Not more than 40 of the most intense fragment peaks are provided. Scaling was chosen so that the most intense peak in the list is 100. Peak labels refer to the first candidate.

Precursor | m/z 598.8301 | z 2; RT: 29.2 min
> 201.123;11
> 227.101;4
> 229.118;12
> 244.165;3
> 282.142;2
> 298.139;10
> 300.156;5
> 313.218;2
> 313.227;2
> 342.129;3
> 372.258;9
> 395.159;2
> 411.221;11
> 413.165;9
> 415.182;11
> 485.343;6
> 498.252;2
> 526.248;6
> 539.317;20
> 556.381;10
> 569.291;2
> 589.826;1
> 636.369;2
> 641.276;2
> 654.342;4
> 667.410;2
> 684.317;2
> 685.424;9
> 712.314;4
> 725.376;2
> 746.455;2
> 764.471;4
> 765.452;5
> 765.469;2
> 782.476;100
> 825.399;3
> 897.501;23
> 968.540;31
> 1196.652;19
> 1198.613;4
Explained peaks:
782.476  y7+
968.540  y9+
897.501  y8+
539.317  internal PEALK
1196.652  precursor+
229.118  b2+
201.123  a2+
415.182  b4+
411.221  internal PEAL
298.139  internal PEA
556.381  y5+
372.258  y3+
413.165  internal ADPE
685.424  y6+
485.343  y4+
765.452  y7-NH3+
300.156  b3+
227.101  internal PE
712.314  b7+
764.471  y7-H2O+
244.165  y2+
342.129  internal DPE
825.399  b8+
641.276  b6+
636.369  internal PEALKP
667.410  y6-H2O+
684.317  a7+
765.469  y7-H2O+ M+1
282.142  b3-H2O+
589.826  precursor-H2O++
Rank 1: DLADPEALKPK, probability 0.99
Mods: none
Chemical formula: C53H89N13O18
Mass error: +0.7 ppm
Protein match: Adenylosuccinate synthetase (purA, B8H3C9)
Protein positions: 149-159
Measured neutral mass: 1195.646 Da
Order taken from the database: D1-L2, P10-K11

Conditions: Species: Caulobacter vibrioides NA1000. Sample conditions: strain: NA1000; material: whole cells. Proteolysis: trypsin. MS used: timsTOF Pro.